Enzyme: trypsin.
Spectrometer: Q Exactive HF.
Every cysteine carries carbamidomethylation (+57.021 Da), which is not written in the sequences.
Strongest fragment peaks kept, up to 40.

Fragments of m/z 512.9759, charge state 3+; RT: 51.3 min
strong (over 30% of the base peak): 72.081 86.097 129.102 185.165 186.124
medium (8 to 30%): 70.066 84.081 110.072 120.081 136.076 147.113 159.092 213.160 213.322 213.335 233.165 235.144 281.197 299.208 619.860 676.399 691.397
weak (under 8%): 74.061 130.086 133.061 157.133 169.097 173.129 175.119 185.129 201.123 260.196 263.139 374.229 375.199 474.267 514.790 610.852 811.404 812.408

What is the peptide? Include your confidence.
GKLPLHTVSVSGTLK, near certain

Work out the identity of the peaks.
70.07 imm. P; 72.08 imm. V; 74.06 y1++; 84.08 imm. K-NH3; 86.10 imm. L/I; 110.07 imm. H; 129.10 y1-H2O; 130.09 y1-NH3; 147.11 y1; 169.10 b2-NH3; 186.12 b2; 201.12 y4-NH3++; 260.20 y2; 281.20 b3-H2O; 299.21 b3; 374.23 b7++; 514.79 y10++; 610.85 y12-H2O++; 619.86 y12++; 676.40 y13++; 691.40 y7

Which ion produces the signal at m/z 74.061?
Identity of m/z 74.061: y1++ - the last residue (K), charge 2+.